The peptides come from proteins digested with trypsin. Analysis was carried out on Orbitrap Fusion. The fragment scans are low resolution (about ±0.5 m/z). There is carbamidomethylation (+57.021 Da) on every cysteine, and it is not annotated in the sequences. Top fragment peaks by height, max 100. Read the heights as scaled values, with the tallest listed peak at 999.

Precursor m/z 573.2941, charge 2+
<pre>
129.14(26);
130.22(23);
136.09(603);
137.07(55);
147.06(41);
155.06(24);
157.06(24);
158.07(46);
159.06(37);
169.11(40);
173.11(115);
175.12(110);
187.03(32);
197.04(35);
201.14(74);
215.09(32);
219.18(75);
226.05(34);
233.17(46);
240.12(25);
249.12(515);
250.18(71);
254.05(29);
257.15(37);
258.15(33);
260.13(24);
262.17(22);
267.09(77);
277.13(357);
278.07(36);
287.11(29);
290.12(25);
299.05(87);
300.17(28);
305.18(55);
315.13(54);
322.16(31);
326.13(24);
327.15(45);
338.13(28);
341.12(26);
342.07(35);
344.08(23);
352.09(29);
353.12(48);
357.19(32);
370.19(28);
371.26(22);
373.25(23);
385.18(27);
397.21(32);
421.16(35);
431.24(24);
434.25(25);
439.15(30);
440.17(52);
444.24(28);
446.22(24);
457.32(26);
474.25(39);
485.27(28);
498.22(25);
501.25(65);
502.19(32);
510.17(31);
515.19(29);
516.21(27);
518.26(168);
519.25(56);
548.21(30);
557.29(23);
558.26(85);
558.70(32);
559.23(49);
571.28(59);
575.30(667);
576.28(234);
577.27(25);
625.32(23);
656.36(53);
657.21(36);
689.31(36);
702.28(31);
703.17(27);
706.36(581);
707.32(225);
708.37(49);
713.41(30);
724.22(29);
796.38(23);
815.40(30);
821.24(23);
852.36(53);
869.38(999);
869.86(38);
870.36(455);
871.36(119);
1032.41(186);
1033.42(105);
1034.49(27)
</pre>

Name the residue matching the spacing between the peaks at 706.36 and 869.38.
Gap of 163.02 observed, consistent with residue mass 163.06 for tyrosine (Y).

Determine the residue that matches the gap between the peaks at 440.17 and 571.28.
Observed 131.11, residue mass 131.04, matched to methionine (M).

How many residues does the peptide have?
Residues: 9.

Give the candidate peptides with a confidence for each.
LYYMGPVFR
Chance of being right: 0.99

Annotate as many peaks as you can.
136.09 (immonium Y), 157.06 (y1-H2O), 158.07 (y1-NH3), 175.12 (y1), 249.12 (a2), 277.13 (b2), 305.18 (y2-NH3), 322.16 (y2), 421.16 (y3), 440.17 (b3), 501.25 (y4-NH3), 518.26 (y4), 519.25 (y4 M+1), 558.26 (y5-NH3), 571.28 (b4), 575.30 (y5), 576.28 (y5 M+1), 689.31 (y6-NH3), 706.36 (y6), 852.36 (y7-NH3), 869.38 (y7), 1032.41 (y8), 1033.42 (y8 M+1)